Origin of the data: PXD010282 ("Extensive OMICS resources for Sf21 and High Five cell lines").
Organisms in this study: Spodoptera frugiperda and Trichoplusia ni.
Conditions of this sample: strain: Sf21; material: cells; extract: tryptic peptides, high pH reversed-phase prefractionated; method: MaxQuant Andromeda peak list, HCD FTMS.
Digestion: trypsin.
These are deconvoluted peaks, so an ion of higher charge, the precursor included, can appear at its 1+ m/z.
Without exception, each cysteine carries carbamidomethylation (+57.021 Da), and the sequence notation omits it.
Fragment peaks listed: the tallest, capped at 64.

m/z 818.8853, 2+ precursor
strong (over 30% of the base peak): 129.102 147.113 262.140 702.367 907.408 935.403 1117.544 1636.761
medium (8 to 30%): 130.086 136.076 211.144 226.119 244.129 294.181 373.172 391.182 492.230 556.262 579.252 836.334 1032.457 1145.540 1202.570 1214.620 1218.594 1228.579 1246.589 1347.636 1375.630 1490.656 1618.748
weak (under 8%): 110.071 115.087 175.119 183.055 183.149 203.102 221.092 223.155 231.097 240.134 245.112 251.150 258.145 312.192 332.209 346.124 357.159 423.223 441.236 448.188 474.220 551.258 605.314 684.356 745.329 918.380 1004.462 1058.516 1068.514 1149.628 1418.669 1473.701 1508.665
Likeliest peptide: YGSDRPCVPLTEDK
Probability: 0.99
Other contenders: none found
Elemental formula: C69H109N19O25S
Monoisotopic mass: 1635.7563 Da
Bonds covered: 11 of 13
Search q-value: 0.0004
From protein: FGFR1 oncogene partner 2 homolog (LOC118263388, A0A2H1V416)
Position in protein: 184-197
Neutral mass: 1635.756 Da
Order not fixed by the main ion series: S3-D4, P6-C7
Labelled peaks:
147.113 y1+
262.140 y2+
391.182 y3+
492.230 y4+
605.314 y5+
702.367 y6+
1058.516 y9+
1214.620 y10+
1473.701 y13+
221.092 b2+
579.252 b5+
836.334 b7+
935.403 b8+
1032.457 b9+
1145.540 b10+
1246.589 b11+
1375.630 b12+
1490.656 b13+
129.102 y1-H2O+
130.086 y1-NH3+
244.129 y2-H2O+
245.112 y2-NH3+
373.172 y3-H2O+
474.220 y4-H2O+
684.356 y6-H2O+
918.380 b8-NH3+
1228.579 b11-H2O+
551.258 a5+
907.408 a8+
1004.462 a9+
1117.544 a10+
1218.594 a11+
1347.636 a12+
1636.761 prec+
183.149 PL-CO internal
203.102 TE-CO internal
211.144 PL internal
231.097 TE internal
294.181 PLT-H2O internal
312.192 PLT internal
346.124 TED internal
357.159 PCV internal
441.236 PLTE internal
556.262 PLTED internal
136.076 Y immonium